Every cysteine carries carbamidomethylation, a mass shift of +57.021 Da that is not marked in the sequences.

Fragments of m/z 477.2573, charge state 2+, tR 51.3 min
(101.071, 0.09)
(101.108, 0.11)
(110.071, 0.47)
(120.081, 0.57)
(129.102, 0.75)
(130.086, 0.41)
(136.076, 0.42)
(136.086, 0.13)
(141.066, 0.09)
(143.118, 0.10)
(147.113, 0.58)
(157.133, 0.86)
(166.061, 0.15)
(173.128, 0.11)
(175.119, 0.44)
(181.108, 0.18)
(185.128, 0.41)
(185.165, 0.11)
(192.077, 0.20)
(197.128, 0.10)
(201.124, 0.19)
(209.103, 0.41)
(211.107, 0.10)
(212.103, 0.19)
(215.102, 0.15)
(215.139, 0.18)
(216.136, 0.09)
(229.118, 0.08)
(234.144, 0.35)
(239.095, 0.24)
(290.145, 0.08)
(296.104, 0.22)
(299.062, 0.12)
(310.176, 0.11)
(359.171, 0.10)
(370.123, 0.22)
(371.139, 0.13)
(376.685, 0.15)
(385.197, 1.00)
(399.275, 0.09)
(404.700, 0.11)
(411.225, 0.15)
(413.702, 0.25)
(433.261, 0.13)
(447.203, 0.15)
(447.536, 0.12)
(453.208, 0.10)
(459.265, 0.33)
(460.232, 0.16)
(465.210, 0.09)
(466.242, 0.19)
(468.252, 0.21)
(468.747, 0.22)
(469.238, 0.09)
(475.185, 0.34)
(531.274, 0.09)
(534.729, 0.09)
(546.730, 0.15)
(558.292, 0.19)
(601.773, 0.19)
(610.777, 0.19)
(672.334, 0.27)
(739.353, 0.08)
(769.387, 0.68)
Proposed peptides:
1. LAPNFTYK (high, 99%)
Modified residues: none
Molecular formula: C46H68N10O12
Error: -1.9 ppm
Cleavages seen: 6 of 7
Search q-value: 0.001
Source protein: sterol 22-desaturase (Mp_1g00490, A0AAF6AJZ1)
Protein positions: 146-153
Residues whose order the peaks leave open: L1-A2
Fragment ions: y6++ at 385.197, a2 at 157.133, y1-H2O at 129.102, y6 at 769.387, y1 at 147.113, F immonium at 120.081, Y immonium at 136.076, b2 at 185.128, y1-NH3 at 130.086, y5 at 672.334, prec-NH3++ at 468.747, prec-H2O++ at 468.252, y4 at 558.292, internal PN at 212.103, y6-NH3++ at 376.685, y3 at 411.225, y2 at 310.176, K immonium at 101.108, internal PNF at 359.171

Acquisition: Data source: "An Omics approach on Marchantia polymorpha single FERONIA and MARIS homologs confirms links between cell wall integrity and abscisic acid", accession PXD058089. Sample from Marchantia polymorpha. Conditions of this sample: run type: fraction series; material: thallus with rhizoids; pooled conditions: Tak-1, Tak-2, Mpfer-1, Mpmri-1; extract: strong cation exchange fractionation; fraction: SCX fraction 7. Cleaved with trypsin. Instrument and fragmentation method: Q Exactive Plus, HCD.